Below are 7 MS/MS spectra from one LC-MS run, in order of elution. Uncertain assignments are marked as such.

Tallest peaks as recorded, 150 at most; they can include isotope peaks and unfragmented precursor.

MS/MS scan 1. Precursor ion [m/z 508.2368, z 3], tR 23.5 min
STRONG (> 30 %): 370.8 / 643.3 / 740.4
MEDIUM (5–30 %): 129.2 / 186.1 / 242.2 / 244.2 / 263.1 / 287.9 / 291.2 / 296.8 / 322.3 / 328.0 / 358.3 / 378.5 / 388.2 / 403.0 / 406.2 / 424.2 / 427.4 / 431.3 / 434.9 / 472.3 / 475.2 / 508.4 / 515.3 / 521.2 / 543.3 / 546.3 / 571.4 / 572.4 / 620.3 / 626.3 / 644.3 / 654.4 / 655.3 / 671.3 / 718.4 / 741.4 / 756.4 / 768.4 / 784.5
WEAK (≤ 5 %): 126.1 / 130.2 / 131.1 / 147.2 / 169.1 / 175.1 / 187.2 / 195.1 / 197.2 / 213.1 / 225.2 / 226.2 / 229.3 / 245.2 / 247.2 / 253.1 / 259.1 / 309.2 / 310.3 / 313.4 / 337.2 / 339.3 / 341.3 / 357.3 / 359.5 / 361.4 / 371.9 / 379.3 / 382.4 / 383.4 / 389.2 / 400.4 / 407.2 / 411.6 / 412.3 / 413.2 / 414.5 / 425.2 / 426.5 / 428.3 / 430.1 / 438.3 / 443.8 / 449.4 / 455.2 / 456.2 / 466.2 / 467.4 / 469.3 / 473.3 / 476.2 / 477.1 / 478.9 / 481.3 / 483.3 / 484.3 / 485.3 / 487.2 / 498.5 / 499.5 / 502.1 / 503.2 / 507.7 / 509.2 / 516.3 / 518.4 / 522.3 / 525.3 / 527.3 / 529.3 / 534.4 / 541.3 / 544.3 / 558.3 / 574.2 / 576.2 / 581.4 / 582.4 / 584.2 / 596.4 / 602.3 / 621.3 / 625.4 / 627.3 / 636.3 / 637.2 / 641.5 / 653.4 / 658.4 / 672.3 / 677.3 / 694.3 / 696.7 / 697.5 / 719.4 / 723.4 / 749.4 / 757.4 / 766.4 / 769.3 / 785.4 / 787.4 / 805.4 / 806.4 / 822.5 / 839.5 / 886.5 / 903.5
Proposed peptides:
1. (+42.01)-EHDPVGQM(+15.99)VNNPK [85%]
Peaks accounted for:
  129.2 y1-H2O
  147.2 y1
  244.2 y2
  309.2 b2
  358.3 y3
  406.2 b3-H2O
  407.2 b3-H2O M+1
  424.2 b3
  425.2 b3 M+1
  472.3 y4
  473.3 y4 M+1
  521.2 b4
  522.3 b4 M+1
  571.4 y5
  572.4 y5 M+1
  620.3 b5
  621.3 b5 M+1
  677.3 b6
  718.4 y6
  719.4 y6 M+1
  805.4 b7
  806.4 b7 M+1
  903.5 y8

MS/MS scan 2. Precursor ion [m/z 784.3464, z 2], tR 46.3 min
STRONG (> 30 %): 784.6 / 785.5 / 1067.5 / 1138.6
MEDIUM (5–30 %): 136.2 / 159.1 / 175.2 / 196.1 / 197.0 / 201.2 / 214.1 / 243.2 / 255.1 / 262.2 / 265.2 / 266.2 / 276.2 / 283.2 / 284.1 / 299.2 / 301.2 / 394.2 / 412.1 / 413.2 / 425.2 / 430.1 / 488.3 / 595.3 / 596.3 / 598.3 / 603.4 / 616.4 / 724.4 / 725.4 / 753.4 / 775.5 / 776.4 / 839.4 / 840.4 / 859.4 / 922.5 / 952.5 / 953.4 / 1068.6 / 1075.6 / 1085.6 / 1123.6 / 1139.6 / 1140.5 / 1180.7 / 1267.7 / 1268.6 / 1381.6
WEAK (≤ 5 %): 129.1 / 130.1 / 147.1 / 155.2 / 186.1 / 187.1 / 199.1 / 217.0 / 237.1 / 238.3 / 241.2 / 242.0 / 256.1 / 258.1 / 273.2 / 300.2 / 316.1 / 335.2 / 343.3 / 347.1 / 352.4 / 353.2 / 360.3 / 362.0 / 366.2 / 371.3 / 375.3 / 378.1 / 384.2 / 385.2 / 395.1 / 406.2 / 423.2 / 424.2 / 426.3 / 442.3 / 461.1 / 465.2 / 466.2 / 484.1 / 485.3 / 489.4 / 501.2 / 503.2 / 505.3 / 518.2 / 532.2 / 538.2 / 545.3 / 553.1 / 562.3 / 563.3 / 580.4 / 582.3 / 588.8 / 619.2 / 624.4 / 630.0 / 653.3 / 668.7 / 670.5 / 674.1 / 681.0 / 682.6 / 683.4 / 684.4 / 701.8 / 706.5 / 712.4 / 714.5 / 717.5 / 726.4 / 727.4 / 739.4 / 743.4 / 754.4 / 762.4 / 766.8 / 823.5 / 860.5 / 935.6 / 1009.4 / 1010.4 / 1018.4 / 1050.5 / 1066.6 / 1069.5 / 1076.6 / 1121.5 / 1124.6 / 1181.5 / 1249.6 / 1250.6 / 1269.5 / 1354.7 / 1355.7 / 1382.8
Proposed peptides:
1. (+42.01)-NGSEADIDEGLYSR [65%]
Peaks accounted for:
  129.1 a1
  136.2 Imm-Y
  175.2 y1
  186.1 a2
  196.1 b2-H2O
  214.1 b2
  262.2 y2
  273.2 a3
  283.2 b3-H2O
  301.2 b3
  412.1 b4-H2O
  425.2 y3
  426.3 y3 M+1
  430.1 b4
  484.1 b5-NH3
  501.2 b5
  595.3 y5
  596.3 y5 M+1
  598.3 b6-H2O
  724.4 y6
  725.4 y6 M+1
  775.5 precursor-H2O²⁺
  839.4 y7
  840.4 y7 M+1
  952.5 y8
  953.4 y8 M+1
  1050.5 y9-NH3
  1067.5 y9
  1068.6 y9 M+1
  1138.6 y10
  1139.6 y10 M+1
  1249.6 y11-H2O
  1250.6 y11-NH3
  1267.7 y11
  1268.6 y11 M+1
  1354.7 y12
  1355.7 y12 M+1

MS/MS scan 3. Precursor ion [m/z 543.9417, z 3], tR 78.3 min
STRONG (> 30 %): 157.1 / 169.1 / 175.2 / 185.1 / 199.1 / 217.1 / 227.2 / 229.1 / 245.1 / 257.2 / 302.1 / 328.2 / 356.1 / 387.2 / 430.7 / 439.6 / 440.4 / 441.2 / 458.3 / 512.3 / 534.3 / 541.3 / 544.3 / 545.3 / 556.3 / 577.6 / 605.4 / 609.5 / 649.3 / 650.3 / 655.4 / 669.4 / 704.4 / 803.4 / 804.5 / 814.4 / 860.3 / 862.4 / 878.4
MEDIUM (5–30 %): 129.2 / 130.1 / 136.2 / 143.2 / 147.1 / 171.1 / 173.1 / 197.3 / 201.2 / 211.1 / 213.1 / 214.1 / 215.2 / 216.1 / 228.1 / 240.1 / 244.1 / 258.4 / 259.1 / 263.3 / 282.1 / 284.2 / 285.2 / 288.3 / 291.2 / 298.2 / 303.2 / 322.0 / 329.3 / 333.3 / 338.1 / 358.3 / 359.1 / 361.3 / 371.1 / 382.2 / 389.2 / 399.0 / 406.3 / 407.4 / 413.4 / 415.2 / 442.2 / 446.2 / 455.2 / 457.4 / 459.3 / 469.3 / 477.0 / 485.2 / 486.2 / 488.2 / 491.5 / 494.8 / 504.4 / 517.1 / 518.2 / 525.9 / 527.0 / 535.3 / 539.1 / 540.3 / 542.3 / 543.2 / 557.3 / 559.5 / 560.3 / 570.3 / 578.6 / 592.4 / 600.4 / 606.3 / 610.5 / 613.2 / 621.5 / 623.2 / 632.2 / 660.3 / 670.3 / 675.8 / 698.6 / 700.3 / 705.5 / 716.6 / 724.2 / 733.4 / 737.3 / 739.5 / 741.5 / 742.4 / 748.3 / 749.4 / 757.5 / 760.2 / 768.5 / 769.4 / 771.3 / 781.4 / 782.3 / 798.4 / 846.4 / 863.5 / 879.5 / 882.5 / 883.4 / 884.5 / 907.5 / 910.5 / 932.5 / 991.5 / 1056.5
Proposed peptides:
1. VPPFVDLNVN(+0.98)SNEGK [60%]
2. VPPFVDLNVNSN(+0.98)EGK [25%]
Too few site-determining ions to place the modification firmly.
Peaks accounted for, taking the likeliest candidate:
  147.1 y1
  169.1 a2
  197.3 b2
  333.3 y3
  488.2 y9²⁺
  491.5 b9²⁺
  534.3 y5
  592.4 b11²⁺
  649.3 y6
  650.3 y6 M+1
  655.4 b6
  742.4 b14²⁺
  748.3 y7
  749.4 y7 M+1
  768.5 b7
  769.4 b7 M+1
  862.4 y8
  863.5 y8 M+1
  882.5 b8

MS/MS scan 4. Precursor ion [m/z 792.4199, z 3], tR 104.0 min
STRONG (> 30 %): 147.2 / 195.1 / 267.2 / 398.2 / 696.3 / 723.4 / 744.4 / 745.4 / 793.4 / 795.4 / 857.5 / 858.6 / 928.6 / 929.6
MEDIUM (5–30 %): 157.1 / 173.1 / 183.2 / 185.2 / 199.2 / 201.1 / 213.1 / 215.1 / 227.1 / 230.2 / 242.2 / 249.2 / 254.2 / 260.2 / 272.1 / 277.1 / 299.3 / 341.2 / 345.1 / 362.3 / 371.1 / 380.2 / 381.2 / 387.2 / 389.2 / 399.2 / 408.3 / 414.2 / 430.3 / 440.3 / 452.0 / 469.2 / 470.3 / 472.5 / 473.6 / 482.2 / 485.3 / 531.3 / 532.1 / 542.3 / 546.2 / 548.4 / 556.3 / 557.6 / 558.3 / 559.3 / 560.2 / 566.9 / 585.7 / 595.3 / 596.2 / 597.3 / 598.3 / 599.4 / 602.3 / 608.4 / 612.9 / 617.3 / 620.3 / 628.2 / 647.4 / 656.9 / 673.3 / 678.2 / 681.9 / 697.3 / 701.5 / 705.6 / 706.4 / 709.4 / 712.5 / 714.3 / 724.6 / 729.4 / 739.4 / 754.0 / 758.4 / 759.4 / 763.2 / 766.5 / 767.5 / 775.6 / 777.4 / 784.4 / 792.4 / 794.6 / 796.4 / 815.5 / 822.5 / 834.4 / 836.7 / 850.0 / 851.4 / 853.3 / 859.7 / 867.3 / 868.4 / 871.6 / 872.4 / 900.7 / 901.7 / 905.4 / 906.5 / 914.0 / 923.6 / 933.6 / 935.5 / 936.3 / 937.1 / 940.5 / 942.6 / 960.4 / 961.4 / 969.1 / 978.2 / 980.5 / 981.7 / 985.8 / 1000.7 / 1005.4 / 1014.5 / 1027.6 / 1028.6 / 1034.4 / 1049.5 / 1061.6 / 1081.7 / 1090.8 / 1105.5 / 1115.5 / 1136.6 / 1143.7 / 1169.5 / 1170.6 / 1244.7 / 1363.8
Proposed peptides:
1. (+42.01)-IGQGASGTVFTATDVALGQEVAIK [85%]
Peaks accounted for:
  147.2 y1
  195.1 b2-H2O
  213.1 b2
  242.2 y2-H2O
  260.2 y2
  341.2 b3
  380.2 b4-H2O
  398.2 b4
  399.2 b4 M+1
  430.3 y4
  469.2 b5
  542.3 y5-NH3
  556.3 b6
  559.3 y5
  566.9 b12²⁺
  595.3 b7-H2O
  596.2 b7-NH3
  696.3 b8-H2O
  714.3 b8
  744.4 y7
  745.4 y7 M+1
  795.4 b9-H2O
  857.5 y8
  928.6 y9
  929.6 y9 M+1
  960.4 b10
  1027.6 y10
  1028.6 y10 M+1
  1061.6 b11

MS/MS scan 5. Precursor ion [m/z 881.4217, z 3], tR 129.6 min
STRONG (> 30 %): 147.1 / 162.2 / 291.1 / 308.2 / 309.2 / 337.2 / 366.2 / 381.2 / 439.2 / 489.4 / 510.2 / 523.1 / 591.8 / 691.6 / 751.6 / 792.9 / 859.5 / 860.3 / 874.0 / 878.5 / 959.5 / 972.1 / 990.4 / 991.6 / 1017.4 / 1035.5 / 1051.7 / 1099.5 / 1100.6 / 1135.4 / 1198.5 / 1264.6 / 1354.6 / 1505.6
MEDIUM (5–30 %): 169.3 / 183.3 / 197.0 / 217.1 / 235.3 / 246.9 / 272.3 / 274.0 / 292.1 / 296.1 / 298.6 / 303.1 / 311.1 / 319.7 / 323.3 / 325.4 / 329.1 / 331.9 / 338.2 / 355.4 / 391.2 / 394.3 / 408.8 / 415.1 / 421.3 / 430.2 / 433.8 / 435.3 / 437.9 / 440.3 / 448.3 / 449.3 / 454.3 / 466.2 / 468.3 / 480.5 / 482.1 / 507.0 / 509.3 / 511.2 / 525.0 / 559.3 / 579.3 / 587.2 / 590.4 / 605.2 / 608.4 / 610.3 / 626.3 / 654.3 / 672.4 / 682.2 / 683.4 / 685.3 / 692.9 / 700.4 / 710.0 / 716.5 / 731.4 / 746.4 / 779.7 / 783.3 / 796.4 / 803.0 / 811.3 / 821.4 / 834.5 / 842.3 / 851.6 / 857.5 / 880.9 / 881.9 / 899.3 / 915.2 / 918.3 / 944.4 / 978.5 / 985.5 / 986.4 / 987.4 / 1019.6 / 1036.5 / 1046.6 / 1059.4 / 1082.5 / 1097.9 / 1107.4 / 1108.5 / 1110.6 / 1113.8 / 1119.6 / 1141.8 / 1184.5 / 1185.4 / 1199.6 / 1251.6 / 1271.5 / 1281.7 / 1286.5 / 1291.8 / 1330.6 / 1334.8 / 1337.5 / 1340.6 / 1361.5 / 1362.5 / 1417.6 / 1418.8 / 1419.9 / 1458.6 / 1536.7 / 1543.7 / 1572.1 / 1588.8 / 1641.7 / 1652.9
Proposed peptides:
1. (+42.01)-FFEGPVTGIFSGYVNSM(+15.99)LQEYAK [65%]
Peaks accounted for:
  147.1 y1
  162.2 a1
  309.2 a2
  337.2 b2
  381.2 y3
  466.2 b3
  510.2 y4
  511.2 y4 M+1
  523.1 b4
  710.0 y12²⁺
  751.6 y6
  985.5 y8
  990.4 b9
  1099.5 y9
  1100.6 y9 M+1
  1119.6 b10-H2O
  1198.5 y10
  1199.6 y10 M+1
  1281.7 b12
  1505.6 y13
  1543.7 b14

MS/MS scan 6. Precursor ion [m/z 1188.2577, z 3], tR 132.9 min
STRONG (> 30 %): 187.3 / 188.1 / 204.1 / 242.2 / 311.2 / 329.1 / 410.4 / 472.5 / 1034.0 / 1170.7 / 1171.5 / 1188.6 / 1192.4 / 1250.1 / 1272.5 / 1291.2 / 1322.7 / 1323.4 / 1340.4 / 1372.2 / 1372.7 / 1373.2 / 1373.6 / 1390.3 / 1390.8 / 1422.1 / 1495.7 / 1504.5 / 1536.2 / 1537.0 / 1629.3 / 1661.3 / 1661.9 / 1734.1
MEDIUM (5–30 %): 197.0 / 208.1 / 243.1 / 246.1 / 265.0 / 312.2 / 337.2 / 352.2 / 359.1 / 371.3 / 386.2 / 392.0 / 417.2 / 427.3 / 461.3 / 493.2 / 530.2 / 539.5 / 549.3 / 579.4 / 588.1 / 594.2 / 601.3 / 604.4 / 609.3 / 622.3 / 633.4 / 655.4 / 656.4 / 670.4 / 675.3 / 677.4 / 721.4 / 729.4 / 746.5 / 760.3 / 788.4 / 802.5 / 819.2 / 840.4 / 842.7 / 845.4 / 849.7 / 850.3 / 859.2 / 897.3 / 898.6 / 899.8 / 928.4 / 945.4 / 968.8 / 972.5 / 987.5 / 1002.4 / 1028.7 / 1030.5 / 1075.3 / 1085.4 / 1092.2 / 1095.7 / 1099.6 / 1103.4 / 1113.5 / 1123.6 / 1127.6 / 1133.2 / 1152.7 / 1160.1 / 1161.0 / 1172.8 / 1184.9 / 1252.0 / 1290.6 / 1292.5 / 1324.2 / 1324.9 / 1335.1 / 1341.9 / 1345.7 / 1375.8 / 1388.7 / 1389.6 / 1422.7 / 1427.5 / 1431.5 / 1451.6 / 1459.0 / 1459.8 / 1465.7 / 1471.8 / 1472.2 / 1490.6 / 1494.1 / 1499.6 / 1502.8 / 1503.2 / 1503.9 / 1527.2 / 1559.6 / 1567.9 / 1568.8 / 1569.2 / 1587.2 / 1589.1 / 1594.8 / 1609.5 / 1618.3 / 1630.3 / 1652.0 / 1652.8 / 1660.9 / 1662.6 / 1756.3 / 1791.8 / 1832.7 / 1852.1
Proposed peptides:
1. LQSVEYVVFDEADRLFEM(+15.99)GFAEQLQEIIAR picked at isotope +1 [99%]
Peaks accounted for:
  242.2 b2
  246.1 y2
  311.2 b3-H2O
  329.1 b3
  359.1 y3
  472.5 y4
  601.3 y5
  729.4 y6
  842.7 y7
  899.8 y15²⁺
  1034.0 y17²⁺
  1099.6 y9
  1152.7 y10-H2O or a10
  1170.7 y10
  1322.7 y22²⁺
  1372.2 y23²⁺
  1422.1 y24²⁺
  1495.7 b13
  1503.2 y25²⁺
  1567.9 y26²⁺
  1652.0 b14 or y28-H2O²⁺
  1661.3 y28²⁺

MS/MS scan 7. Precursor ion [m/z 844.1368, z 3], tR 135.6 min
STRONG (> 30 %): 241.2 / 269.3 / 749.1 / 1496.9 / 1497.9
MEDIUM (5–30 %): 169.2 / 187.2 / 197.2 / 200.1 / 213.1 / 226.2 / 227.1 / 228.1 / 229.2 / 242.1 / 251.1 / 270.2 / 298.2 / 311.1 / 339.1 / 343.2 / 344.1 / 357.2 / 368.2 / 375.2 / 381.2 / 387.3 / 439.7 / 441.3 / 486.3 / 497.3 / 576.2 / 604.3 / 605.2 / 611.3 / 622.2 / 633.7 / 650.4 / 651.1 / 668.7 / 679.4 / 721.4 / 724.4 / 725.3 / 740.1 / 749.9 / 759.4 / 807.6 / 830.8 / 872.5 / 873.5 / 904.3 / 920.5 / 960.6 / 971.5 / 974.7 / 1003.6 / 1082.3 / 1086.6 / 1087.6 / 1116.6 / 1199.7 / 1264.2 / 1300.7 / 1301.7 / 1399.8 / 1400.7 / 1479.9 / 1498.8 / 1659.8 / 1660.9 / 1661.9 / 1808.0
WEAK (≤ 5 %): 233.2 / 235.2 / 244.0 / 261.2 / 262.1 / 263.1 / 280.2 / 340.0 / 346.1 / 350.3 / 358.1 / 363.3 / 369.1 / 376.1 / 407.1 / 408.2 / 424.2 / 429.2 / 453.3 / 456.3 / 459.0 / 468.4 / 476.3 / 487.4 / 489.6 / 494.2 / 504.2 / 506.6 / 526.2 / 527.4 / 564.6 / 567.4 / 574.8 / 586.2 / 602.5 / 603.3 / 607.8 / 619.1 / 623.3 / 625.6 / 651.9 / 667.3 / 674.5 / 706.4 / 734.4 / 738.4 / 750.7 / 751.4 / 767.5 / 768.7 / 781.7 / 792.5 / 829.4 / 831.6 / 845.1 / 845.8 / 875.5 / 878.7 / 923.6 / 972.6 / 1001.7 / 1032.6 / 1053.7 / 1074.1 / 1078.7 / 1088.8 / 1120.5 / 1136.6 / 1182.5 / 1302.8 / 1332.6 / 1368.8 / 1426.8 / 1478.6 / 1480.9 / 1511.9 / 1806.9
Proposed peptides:
1. (+42.01)-IIVENLFYPVTLDVLHQIFSK [85%]
Peaks accounted for:
  241.2 a2
  251.1 b2-H2O
  269.3 b2
  350.3 b3-H2O
  368.2 b3
  369.1 b3 M+1
  381.2 y3
  476.3 y4-H2O
  486.3 y8²⁺
  494.2 y4
  497.3 b4
  604.3 y5-H2O
  611.3 b5
  724.4 b6
  725.3 b6 M+1
  749.1 y13²⁺
  759.4 y6
  830.8 y14²⁺
  872.5 y7
  873.5 y7 M+1
  960.6 y16²⁺
  971.5 y8
  972.6 y8 M+1
  1082.3 y18²⁺
  1086.6 y9
  1087.6 y9 M+1
  1199.7 y10
  1300.7 y11
  1301.7 y11 M+1
  1399.8 y12
  1400.7 y12 M+1
  1426.8 b12-H2O
  1496.9 y13
  1497.9 y13 M+1
  1659.8 y14
  1660.9 y14 M+1
  1806.9 y15
  1808.0 y15 M+1

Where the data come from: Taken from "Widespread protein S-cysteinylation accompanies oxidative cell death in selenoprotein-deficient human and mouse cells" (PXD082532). Species listed for the study: Homo sapiens and Mus musculus. The study asks whether disrupting selenocysteine metabolism upstream of GPX4 drives oxidative cell death, measuring protein S-cysteinylation. PSTK-knockout human HT-1080 cells and Txnrd1-knockout mouse Pfa1 cells were treated with or without buthionine sulfoximine to deplete glutathione, in the presence of liproxstatin-1, and cysteinylated, NEM-capped and unmodified cysteines were quantified in the same run. Sample conditions: extract: in-gel tryptic digest. The digesting enzyme was trypsin. Fragment spectra were generated by HCD and measured on Orbitrap Fusion Lumos. Fragment tolerance: 0.5 m/z.